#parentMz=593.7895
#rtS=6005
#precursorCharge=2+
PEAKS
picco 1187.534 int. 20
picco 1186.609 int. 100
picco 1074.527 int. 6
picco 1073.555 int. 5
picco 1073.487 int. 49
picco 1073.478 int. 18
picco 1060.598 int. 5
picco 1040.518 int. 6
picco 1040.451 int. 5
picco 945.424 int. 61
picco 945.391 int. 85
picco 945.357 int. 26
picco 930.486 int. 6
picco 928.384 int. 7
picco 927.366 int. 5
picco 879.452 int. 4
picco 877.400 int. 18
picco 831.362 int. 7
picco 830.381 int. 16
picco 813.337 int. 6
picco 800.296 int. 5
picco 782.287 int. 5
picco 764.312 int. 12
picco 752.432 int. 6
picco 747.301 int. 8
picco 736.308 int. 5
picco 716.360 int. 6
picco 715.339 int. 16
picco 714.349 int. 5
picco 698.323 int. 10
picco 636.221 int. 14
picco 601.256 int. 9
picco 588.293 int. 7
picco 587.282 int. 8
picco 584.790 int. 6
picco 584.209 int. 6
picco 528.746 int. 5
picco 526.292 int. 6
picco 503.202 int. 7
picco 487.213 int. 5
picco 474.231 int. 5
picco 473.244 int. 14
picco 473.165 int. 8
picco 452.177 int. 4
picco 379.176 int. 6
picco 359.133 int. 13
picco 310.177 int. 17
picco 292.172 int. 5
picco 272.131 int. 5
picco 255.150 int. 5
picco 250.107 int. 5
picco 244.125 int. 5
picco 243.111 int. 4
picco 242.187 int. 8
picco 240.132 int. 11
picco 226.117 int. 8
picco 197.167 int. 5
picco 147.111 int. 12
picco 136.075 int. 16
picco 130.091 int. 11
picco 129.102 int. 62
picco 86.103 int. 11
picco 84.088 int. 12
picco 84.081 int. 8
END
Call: IKDDQNYYK
How sure: very strong
Modifications: none | Elemental formula: C53H79N13O18 | Calculated mass: 1185.5666 Da | Error: -1.8 ppm | Share of listed intensity explained: 44% | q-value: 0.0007 | Stretches of unproven order: none
Fragment annotation:
84.081  imm. K-NH3
129.102  y1-H2O
136.075  imm. Y
147.111  y1
242.187  b2
310.177  y2
473.165  int DDQN
473.244  y3
487.213  int KDDQ
584.790  prec-H2O²⁺
587.282  y4
698.323  y5-NH3
714.349  b6
715.339  y5
813.337  y6-NH3
830.381  y6
877.400  b7
928.384  y7-NH3
945.391  y7
1040.451  b8
1073.487  y8

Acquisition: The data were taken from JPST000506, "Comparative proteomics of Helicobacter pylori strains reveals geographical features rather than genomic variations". The enzyme used for digestion was trypsin.